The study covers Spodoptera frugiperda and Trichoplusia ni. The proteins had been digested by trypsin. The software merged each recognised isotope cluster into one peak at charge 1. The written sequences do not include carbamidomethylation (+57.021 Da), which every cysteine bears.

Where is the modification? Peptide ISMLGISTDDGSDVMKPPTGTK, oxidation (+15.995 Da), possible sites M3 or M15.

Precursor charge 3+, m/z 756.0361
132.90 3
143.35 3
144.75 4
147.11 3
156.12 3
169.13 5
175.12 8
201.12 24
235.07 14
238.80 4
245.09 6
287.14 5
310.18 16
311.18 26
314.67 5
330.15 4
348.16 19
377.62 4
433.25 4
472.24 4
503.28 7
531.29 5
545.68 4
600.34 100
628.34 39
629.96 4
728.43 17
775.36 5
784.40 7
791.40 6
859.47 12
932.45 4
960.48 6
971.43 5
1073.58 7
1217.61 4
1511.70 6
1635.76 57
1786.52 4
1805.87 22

The site is M3, and the peptide is written ISM(ox)LGISTDDGSDVMKPPTGTK. When tested against b3 at 348.16, y16 at 1635.76 and y18 at 1805.87, the placement at M3 holds and the placement at M15 does not.

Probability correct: 0.99
Fragment ions: y1 at 147.11, b2 at 201.12, internal-SM(ox) at 235.07, b3-H2O at 330.15, b3 at 348.16, y5 at 503.28, y6 at 600.34, y7 at 728.43, y8 at 859.47, y16 at 1635.76, y18 at 1805.87